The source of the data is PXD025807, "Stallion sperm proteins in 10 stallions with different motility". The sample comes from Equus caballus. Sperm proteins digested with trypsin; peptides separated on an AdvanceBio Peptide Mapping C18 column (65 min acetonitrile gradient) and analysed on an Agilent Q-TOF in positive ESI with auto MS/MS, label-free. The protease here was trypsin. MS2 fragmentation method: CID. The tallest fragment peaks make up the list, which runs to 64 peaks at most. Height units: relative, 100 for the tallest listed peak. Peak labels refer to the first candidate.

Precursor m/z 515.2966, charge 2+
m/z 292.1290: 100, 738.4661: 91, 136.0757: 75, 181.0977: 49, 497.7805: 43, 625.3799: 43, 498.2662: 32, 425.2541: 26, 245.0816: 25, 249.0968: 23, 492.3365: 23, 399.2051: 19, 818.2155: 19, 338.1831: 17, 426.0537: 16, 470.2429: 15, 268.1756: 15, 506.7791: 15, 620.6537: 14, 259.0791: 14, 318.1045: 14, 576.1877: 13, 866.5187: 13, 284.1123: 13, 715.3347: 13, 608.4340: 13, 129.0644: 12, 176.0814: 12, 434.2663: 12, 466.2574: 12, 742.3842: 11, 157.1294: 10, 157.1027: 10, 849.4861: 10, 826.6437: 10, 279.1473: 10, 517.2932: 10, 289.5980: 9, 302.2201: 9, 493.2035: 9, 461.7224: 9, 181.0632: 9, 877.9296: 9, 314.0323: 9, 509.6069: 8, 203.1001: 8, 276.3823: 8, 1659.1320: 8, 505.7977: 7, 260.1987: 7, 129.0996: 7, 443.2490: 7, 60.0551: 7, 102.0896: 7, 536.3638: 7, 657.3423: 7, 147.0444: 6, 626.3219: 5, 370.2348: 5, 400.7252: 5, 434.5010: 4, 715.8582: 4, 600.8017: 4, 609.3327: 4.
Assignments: 136.0757 imm. Y, 292.1290 b2, 338.1831 int(SIH), 425.2541 y3, 506.7791 precursor-NH3²⁺, 625.3799 y5, 738.4661 y6, 742.3842 b6, 849.4861 y7-NH3, 866.5187 y7
Proposed peptides:
  YQISIHLR	0.98
Modifications: none; Calculated mass: 1028.5767 Da; Precursor error: +1.9 ppm; Share of listed intensity explained: 38%; Cleavages seen: 5 of 7; Protein: Sodium/potassium-transporting ATPase subunit alpha (ATP1A4, A0A9L0QX34); Neutral mass: 1028.579 Da; Stretches of unproven order: S4-I5, L7-R8